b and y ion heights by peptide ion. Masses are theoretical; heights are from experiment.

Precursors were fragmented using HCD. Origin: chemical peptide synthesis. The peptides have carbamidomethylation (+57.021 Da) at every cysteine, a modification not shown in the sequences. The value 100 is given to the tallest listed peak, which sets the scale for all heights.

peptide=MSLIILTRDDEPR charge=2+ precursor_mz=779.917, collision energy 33
175.1190 10 y1
219.0798 4 b2
272.1717 100 y2
332.1638 10 b3
401.2143 23 y3
445.2479 7 b4
516.2413 13 y4
558.3320 2 b5
631.2682 2 y5
714.3963 1 y12^2
928.5648 2 b8
1001.5010 1 y8
1043.5918 11 b9
1114.5851 2 y9
1158.6188 31 b10
1287.6613 32 b11
1384.7141 1 b12

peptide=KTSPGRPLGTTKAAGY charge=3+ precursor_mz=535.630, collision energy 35
182.0812 45 y1
230.1499 24 b2
239.1026 47 y2
310.1397 11 y3
314.1823 8 b6^2
317.1819 8 b3
381.1768 8 y4
489.7664 3 y10^2
498.2853 11 b10^2
509.2718 11 y5
548.8091 11 b11^2
596.3276 8 y12^2
610.3195 5 y6
612.8566 8 b12^2
644.8541 76 y13^2
648.3751 16 b13^2
683.8937 5 b14^2
688.3701 100 y14^2
738.8939 100 y15^2
768.3887 3 y8
978.5255 5 y10
995.5632 5 b10
1096.6110 3 b11

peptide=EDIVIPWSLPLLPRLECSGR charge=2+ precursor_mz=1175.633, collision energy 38
175.1190 12 y1
232.1404 1 y2
245.0768 50 b2
319.1725 1 y3
358.1609 100 b3
457.2293 36 b4
479.2031 11 y4
570.3134 2 b5
649.3559 16 y11^2
705.8979 5 y12^2
721.3298 6 y6
749.4139 5 y13^2
890.9800 58 y15^2
947.5220 11 y16^2
974.4836 4 y8
997.0562 6 y17^2
1053.5983 45 y18^2
1111.1117 4 y19^2
1297.7045 7 y11
1780.9526 2 y15

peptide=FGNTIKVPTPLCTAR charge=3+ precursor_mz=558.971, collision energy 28
175.1190 4 y1
205.0972 17 b2
246.1561 2 y2
254.1208 3 y4^2
319.1401 7 b3
347.2037 8 y3
359.1892 92 y6^2
380.7213 2 b7^2
420.1878 6 b4
429.2476 8 b8^2
458.2395 9 y8^2
479.7715 6 b9^2
507.2344 51 y4
528.2979 3 b10^2
533.2719 6 b5
571.8212 4 y10^2
620.3185 23 y5
628.3632 3 y11^2
661.3668 4 b6
678.8870 3 y12^2
717.3712 100 y6
735.9085 8 y13^2
760.4352 24 b7
764.4193 13 y14^2
818.4189 5 y7
915.4717 26 y8
958.5356 15 b9
1014.5401 4 y9
1142.6350 1 y10

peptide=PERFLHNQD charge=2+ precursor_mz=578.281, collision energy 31
227.1026 8 b2
262.1034 18 y2
376.1463 22 y3
383.2037 16 b3
390.7112 51 b6^2
447.7327 100 b7^2
511.7620 79 b8^2
513.2052 17 y4
530.2722 15 b4
643.3562 42 b5
773.3577 7 y6
780.4152 97 b6
894.4581 38 b7
929.4588 11 y7
1058.5013 7 y8

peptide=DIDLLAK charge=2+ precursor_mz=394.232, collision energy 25
147.1128 5 y1
218.1499 12 y2
229.1183 18 b2
331.2340 8 y3
336.7182 2 y6^2
344.1452 4 b3
444.3181 10 y4
457.2293 1 b4
559.3450 100 y5
672.4291 1 y6

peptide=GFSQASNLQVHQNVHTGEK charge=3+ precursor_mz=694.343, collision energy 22
205.0972 16 b2
292.1292 8 b3
420.1878 4 b4
491.2249 8 b5
525.2598 4 y9^2
574.7940 4 y10^2
638.8233 6 y11^2
695.3653 8 y12^2
752.3868 14 y13^2
795.9028 70 y14^2
831.4213 100 y15^2
895.4506 24 y16^2
938.9667 64 y17^2

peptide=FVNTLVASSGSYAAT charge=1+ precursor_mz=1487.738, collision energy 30
247.1441 27 b2
361.1870 44 b3
462.2347 72 b4
575.3188 100 b5
674.3872 57 b6
745.4243 38 b7
832.4564 13 b8

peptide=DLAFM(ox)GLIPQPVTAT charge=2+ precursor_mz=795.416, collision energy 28
120.0655 7 y1
191.1026 11 y2
229.1183 16 b2
292.1503 22 y3
300.1554 32 b3
447.2238 13 b4
488.2715 90 y5
594.2592 10 b5
616.3301 3 y6
651.2807 16 b6
713.3828 100 y7
764.3647 70 b7
826.4669 29 y8
877.4488 82 b8
974.5016 2 b9
996.5724 2 y10
1102.5602 31 b10
1143.6078 1 y11
1298.6813 6 b12